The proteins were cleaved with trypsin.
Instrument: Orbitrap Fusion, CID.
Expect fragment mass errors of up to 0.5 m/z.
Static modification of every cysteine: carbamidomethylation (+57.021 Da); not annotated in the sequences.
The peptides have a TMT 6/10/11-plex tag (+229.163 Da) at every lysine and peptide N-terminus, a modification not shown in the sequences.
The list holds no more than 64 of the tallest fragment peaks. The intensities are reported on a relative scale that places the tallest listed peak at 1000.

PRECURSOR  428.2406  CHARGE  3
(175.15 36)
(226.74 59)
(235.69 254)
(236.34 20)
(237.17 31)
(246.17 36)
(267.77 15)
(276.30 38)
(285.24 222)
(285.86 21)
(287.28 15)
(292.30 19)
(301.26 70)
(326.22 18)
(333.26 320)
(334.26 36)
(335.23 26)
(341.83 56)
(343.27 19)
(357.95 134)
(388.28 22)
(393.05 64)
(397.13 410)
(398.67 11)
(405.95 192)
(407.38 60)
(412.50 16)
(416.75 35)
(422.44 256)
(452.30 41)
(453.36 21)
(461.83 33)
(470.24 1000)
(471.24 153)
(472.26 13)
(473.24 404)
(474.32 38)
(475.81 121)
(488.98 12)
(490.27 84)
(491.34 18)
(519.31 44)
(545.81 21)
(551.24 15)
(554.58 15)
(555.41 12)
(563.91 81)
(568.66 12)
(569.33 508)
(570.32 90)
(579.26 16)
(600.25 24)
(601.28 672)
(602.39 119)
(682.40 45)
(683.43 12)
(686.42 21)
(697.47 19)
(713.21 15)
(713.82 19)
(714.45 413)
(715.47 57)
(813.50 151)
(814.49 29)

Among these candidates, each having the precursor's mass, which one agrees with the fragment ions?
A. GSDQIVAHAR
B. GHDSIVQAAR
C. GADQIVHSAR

(C)
Series b and y, matched ions: 7 for A, 5 for B and 19 for C.

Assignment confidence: 99%
Ion assignments: 470.24: y4, 601.28: b4, 569.33: y5, 714.45: b5, 473.24: b3, 333.26: y3, 422.44: prec-H2O^3, 235.69: y4^2, 285.24: y5^2, 405.95: y7^2, 471.24: y4 isotope, 813.50: b6, 357.95: b5^2, 475.81: b7^2, 602.39: b4 isotope, 570.32: y5 isotope, 407.38: b6^2, 715.47: b5 isotope, 341.83: y6^2, 682.40: y6, 519.31: b8^2, 452.30: y4-H2O, 474.32: b3 isotope, 246.17: y2, 175.15: y1, 814.49: b6 isotope, 545.81: b9-H2O^2, 683.43: y6 isotope